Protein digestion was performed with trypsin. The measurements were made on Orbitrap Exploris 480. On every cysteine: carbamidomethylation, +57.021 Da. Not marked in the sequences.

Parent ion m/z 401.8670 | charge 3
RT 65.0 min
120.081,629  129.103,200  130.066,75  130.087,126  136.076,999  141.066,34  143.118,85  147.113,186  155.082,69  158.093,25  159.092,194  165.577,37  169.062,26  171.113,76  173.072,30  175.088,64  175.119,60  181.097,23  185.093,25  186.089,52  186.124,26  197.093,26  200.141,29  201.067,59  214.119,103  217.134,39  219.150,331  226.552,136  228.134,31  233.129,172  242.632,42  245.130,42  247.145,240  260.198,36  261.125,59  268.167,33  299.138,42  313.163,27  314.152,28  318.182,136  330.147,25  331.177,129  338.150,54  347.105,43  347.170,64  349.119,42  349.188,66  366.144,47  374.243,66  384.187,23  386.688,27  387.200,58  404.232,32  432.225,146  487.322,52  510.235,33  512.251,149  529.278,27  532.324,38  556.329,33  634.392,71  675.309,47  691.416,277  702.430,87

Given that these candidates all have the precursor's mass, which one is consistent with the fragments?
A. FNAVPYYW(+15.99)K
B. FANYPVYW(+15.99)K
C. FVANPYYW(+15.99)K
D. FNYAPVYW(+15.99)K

C
How many b and y ions does each candidate match? 7 for A, 3 for B, 9 for C and 3 for D.

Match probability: 90%
Ion assignments:
y1 147.113
y2 349.188
y3 512.251
y4 675.309
y5 2+ 386.688
b2 247.145
b3 318.182
b4 432.225
b5 529.278
y1-H2O 129.103
y1-NH3 130.087
y2-H2O 331.177
a2 219.150
a4 404.232
int(VA-CO) 143.118
int(AN-CO) 158.093
int(VA) 171.113
int(AN) 186.089
int(PY-CO) 233.129
int(PY) 261.125
int(YW(+15.99)-CO) 338.150
int(YW(+15.99)) 366.144
imm(F) 120.081
imm(Y) 136.076
imm(W) 159.092